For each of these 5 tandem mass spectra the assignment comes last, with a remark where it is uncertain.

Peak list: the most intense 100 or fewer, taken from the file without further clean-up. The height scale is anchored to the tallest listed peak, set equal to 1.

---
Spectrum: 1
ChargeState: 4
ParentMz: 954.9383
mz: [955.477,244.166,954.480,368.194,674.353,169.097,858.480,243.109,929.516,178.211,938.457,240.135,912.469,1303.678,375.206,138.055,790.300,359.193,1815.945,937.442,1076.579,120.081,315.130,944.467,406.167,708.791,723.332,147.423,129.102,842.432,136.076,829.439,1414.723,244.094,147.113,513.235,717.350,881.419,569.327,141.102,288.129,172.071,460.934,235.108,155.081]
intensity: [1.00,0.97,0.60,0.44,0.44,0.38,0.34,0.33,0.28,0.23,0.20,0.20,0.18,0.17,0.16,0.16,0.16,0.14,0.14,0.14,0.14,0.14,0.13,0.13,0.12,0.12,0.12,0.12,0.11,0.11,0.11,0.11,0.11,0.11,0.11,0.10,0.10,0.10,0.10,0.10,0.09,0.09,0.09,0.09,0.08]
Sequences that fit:
* AM(+15.99)AGGDEAAGGEAGADSAEPAAQPATDQVQFAALGELMPK, low, 60%
Precursor neutral mass: 3815.724 Da
Fragment annotation:
m/z 244.166: y2
m/z 368.194: internal PAAQ
m/z 674.353: y6
m/z 169.097: internal PA
m/z 858.480: y8
m/z 929.516: y9
m/z 240.135: internal PAA
m/z 375.206: y3
m/z 790.300: b9
m/z 1815.945: y17
m/z 1076.579: y10
m/z 120.081: immonium F
m/z 315.130: internal AGGE
m/z 129.102: y1-H2O
m/z 1414.723: y13-NH3
m/z 244.094: internal DQ
m/z 147.113: y1
m/z 141.102: internal PA-CO
m/z 155.081: b2-CH4SO

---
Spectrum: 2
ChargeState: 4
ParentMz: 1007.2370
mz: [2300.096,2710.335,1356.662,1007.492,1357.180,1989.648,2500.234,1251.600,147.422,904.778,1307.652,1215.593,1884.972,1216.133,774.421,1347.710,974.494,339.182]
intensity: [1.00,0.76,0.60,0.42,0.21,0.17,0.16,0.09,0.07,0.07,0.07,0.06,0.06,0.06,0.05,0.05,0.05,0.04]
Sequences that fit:
* MTAAELELDQDVPIAEPQEQDEERDKETAAAVTNIR, low, 60%
Precursor neutral mass: 4024.919 Da
Fragment annotation:
m/z 2300.096: y20
m/z 2710.335: y24
m/z 2500.234: y22

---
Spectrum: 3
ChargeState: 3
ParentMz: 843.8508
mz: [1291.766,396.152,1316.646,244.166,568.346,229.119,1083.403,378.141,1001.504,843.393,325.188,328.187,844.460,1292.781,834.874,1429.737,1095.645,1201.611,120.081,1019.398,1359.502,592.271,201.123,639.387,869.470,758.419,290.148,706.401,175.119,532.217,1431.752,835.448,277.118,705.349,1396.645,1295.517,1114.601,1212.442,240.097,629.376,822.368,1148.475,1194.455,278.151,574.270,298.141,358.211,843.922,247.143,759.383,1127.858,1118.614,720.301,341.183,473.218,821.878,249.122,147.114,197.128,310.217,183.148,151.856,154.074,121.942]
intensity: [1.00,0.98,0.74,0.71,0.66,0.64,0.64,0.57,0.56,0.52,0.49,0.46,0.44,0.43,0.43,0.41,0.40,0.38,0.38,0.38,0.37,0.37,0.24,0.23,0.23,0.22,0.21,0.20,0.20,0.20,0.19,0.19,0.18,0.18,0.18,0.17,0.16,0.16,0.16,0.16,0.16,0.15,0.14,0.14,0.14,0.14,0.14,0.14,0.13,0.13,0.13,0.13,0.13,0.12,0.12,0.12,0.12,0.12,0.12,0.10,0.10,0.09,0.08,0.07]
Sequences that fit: no reliable match
Precursor neutral mass: 2528.531 Da

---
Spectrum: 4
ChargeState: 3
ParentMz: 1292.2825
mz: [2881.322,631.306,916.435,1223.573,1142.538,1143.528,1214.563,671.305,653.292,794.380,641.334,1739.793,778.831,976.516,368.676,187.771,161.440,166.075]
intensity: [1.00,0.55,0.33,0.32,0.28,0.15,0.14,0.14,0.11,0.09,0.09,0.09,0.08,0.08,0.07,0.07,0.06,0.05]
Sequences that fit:
* SNDPASVPLLPPGANPPYPSNPYASASAPEPSTPGSDQK, low, 60%
Precursor neutral mass: 3873.826 Da
Fragment annotation:
m/z 2881.322: y29
m/z 631.306: y6
m/z 916.435: y9
m/z 1142.538: y11
m/z 1214.563: y24-NH3²⁺
m/z 671.305: b7
m/z 653.292: b7-H2O
m/z 976.516: b10-H2O

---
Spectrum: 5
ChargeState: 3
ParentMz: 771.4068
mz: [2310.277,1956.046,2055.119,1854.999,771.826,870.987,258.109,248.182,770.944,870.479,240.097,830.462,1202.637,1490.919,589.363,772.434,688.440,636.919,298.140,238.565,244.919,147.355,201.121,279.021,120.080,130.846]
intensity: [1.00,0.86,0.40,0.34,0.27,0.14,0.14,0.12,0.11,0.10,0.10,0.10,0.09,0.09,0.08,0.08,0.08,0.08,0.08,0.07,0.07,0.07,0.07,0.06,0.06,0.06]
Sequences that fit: no reliable match
Precursor neutral mass: 2311.199 Da

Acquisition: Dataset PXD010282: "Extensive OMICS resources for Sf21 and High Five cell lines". Species in the dataset: Spodoptera frugiperda and Trichoplusia ni. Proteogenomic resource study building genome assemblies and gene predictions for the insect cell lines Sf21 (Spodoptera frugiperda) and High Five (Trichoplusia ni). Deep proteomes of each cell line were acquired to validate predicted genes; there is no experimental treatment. Protein digestion was performed with trypsin. Charge deconvolution was applied to those fragments whose charge was readable.